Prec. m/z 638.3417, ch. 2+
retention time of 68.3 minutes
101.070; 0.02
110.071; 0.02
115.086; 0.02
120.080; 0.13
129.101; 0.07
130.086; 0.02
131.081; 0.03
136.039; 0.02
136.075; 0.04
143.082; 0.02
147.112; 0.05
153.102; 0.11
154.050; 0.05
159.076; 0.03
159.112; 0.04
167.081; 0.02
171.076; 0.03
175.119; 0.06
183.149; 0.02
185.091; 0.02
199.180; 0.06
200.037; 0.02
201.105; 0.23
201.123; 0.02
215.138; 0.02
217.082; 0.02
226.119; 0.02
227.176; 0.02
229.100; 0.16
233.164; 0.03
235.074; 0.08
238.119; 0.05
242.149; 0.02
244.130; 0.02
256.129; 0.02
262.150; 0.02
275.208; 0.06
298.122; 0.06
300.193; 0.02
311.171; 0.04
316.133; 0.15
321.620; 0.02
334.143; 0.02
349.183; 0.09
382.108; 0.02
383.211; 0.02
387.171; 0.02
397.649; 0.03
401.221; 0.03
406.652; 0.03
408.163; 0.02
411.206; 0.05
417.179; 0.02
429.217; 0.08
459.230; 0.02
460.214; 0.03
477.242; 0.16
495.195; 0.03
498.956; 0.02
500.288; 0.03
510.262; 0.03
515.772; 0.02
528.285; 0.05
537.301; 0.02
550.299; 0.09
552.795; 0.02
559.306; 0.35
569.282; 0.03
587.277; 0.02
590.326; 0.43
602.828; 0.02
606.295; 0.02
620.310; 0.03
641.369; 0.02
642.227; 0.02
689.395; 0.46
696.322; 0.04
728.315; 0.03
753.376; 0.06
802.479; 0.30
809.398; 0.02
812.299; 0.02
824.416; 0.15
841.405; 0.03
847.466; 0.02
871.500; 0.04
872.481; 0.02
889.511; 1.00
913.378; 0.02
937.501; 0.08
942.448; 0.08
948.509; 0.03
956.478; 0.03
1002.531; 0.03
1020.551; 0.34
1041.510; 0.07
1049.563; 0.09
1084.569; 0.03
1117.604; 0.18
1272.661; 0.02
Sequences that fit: {"ASPMSLVLQSSR": 0.99}
Modifications: none
Calculated mass: 1274.6653 Da
Intensity explained: 66%
Cleavages seen: 10 of 11
Taxon: Toxoplasma gondii
Precursor neutral mass: 1274.669 Da
Annotation: 101.070 [imm Q], 131.081 [a2], 159.076 [b2], 167.081 [internal SP-H2O], 175.119 [y1], 185.091 [internal SP], 201.105 [internal PM-CO], 201.123 [internal SL], 229.100 [internal PM], 238.119 [b3-H2O], 242.149 [internal LQ], 256.129 [b3], 262.150 [y2], 298.122 [internal SPM-H2O], 300.193 [internal SLV], 316.133 [internal SPM], 349.183 [y3], 387.171 [b4], 429.217 [internal PMSL], 459.230 [y4-H2O], 460.214 [y4-NH3], 477.242 [y4], 528.285 [internal PMSLV], 550.299 [y10-H2O 2+], 559.306 [y10 2+], 590.326 [y5], 641.369 [internal PMSLVL], 689.395 [y6], 802.479 [y7], 871.500 [y8-H2O], 872.481 [y8-NH3], 889.511 [y8], 1020.551 [y9], 1117.604 [y10]

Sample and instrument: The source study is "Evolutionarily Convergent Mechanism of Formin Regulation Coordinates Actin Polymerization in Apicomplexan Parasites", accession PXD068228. Organism: Toxoplasma gondii ME49. Experimental condition: strain: ME49; extract: in-gel tryptic digest. Proteolysis was carried out with trypsin. Acquisition was done on Orbitrap Eclipse.